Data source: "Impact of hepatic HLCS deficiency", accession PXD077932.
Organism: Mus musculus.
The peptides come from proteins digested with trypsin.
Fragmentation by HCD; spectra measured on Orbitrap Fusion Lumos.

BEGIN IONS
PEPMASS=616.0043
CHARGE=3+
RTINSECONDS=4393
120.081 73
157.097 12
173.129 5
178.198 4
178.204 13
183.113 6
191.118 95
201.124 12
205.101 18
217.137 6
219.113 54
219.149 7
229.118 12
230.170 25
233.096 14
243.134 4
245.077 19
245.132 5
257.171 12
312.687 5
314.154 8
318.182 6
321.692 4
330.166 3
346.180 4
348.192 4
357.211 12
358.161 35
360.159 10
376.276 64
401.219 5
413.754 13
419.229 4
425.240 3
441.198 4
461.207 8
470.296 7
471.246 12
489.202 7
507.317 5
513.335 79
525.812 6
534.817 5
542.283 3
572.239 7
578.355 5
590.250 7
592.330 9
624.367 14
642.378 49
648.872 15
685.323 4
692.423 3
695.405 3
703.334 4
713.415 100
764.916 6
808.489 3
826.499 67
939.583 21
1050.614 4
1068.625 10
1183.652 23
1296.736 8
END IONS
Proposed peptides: {"AFVTMLDELLAEHK(tmt)": 0.99}
Modified residues: a TMT 6/10/11-plex tag on K14; Molecular formula: C81[13C]4H137N18[15N]O24S; Calculated mass: 1844.9909 Da; Error: +0.1 ppm; Share of listed intensity explained: 91%; Neutral mass: 1844.991 Da; Order not shown by the fragments: A1-F2
Fragment assignments:
376.276 y1
513.335 y2
257.171 y2++
642.378 y3
321.692 y3++
713.415 y4
357.211 y4++
826.499 y5
413.754 y5++
939.583 y6
470.296 y6++
1068.625 y7
534.817 y7++
1183.652 y8
592.330 y8++
1296.736 y9
648.872 y9++
764.916 y11++
219.113 b2
318.182 b3
419.229 b4
624.367 y3-H2O
312.687 y3-H2O++
695.405 y4-H2O
808.489 y5-H2O
1050.614 y7-H2O
525.812 y7-H2O++
401.219 b4-H2O
191.118 a2
173.129 int(VT-CO)
183.113 int(VT-H2O)
201.124 int(VT)
205.101 int(TM-CO)
217.137 int(ML-CO)
229.118 int(LD)
233.096 int(TM)
243.134 int(EL)
245.077 int(DE)
245.132 int(ML)
346.180 int(TML)
348.192 int(FVT)
358.161 int(LDE)
360.159 int(MLD)
461.207 int(TMLD)
471.246 int(LDEL)
489.202 int(MLDE)
120.081 immonium F
230.170 intact tag